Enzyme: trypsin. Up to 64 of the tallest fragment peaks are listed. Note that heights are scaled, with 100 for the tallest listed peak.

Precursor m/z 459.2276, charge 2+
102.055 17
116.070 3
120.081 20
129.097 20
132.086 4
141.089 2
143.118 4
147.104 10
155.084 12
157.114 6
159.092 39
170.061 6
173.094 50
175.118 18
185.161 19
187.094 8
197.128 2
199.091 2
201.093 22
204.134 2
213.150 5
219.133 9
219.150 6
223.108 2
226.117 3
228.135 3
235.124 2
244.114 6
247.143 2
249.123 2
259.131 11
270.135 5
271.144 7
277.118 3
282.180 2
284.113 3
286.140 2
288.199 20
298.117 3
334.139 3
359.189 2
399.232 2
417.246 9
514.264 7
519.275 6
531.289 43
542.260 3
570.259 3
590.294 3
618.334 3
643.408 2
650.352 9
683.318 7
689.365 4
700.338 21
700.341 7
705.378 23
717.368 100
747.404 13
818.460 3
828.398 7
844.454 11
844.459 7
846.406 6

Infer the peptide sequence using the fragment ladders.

Precursor neutral mass is 916.441 Da (m/z 459.2276, charge state 2+).

y series from the C-terminal end, starting value H2O + H+ (19.018):
y1 175.118: +156.100 = R
y2 288.199: +113.081 = L/I
y3 417.246: +129.047 = E
y4 531.289: +114.043 = N
y5 717.368: +186.079 = W
y6 846.406: +129.038 = E
The last y ion falls 71.04 short of MH+, which corresponds to A

The peptide in the match is AEWNEIR, at 916.440 Da by calculation. Telling L from I takes more than these masses.

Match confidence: 99%
Assigned peaks: 717.368 -> y5, 173.094 -> a2, 531.289 -> y4, 159.092 -> Imm-W, 288.199 -> y2, 175.118 -> y1, 102.055 -> Imm-E, 417.246 -> y3, 700.341 -> y5-NH3, 828.398 -> y6-H2O, 514.264 -> y4-NH3, 846.406 -> y6, 399.232 -> y3-H2O, 359.189 -> y5^2